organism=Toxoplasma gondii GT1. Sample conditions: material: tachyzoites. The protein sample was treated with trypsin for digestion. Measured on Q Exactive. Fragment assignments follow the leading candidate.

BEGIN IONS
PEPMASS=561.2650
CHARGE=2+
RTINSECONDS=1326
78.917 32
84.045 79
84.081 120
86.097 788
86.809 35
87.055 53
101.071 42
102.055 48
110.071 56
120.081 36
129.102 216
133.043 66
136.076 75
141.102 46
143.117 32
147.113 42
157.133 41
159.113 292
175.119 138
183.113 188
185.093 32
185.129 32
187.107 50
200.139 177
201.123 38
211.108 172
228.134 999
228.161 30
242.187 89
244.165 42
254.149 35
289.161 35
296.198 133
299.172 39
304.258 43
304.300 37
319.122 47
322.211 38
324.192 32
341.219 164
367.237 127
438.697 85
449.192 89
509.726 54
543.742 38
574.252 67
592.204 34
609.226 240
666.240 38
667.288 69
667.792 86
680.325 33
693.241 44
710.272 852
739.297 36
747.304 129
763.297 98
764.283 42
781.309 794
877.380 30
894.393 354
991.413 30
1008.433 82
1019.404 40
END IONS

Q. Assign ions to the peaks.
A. 86.097 immonium L/I, 87.055 immonium N, 133.043 immonium C(cam), 157.133 int(LA-28), 175.119 y1, 185.129 int(LA), 200.139 a2, 211.108 b2-17, 228.134 b2, 289.161 y2, 299.172 int(NLA), 324.192 b3-17, 341.219 b3, 438.697 y7-18(2+), 449.192 y3, 592.204 y4-17, 609.226 y4, 693.241 y5-17, 710.272 y5, 763.297 y6-18, 764.283 y6-17, 781.309 y6, 894.393 y7, 991.413 y8-17, 1008.433 y8

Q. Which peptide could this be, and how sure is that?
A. LNLATC(cam)C(cam)NR - confident

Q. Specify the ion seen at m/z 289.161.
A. At m/z 289.161: y2, corresponding to the last 2 residues (NR), charge 1+.